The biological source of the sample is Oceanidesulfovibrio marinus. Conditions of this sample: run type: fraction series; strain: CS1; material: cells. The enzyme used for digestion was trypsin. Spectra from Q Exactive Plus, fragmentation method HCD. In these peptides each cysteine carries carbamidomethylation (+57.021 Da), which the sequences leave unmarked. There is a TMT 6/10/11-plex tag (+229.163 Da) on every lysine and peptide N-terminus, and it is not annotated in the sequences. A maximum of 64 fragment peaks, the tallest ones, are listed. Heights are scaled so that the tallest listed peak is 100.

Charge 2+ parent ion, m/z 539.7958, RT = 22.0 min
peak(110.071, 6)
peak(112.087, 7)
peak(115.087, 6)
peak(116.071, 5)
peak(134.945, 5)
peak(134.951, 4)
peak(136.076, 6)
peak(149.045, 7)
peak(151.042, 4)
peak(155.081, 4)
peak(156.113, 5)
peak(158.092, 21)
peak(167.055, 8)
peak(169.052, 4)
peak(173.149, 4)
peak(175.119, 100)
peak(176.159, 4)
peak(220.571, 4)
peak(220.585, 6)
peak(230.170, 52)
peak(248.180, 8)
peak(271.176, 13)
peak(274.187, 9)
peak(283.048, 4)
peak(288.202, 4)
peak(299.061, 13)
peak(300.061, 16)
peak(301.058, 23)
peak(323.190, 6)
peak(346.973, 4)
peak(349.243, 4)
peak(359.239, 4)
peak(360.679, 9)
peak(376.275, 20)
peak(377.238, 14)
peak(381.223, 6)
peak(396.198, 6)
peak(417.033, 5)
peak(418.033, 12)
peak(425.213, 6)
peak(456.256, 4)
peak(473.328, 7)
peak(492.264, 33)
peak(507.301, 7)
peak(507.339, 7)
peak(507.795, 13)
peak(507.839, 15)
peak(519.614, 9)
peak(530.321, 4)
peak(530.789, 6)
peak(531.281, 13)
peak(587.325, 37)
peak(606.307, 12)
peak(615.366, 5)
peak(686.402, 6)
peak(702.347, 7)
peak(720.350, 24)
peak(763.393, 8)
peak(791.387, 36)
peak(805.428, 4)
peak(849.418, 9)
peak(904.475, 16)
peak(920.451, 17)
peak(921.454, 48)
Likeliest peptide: FDNNALR
How sure: high
Mods: only the fixed ones
Chemical formula: C44[13C]4H76N13[15N]O14
Mass error: +0.0 ppm
Share of listed intensity explained: 52%
Protein match: Uncharacterized protein (DQK91_00650, A0A6P1ZPL1)
Taxon: Oceanidesulfovibrio marinus
Fragment ions:
175.119 y1
230.170 cleaved tag
587.325 y5
791.387 b5
492.264 b2
720.350 b4
158.092 y1-17
904.475 b6
377.238 b1
271.176 y2-17
531.281 precursor-17^2
606.307 b3
763.393 a5
702.347 y6
112.087 immonium R-17
530.789 precursor-18^2
359.239 y3
456.256 y4-17
349.243 a1
288.202 y2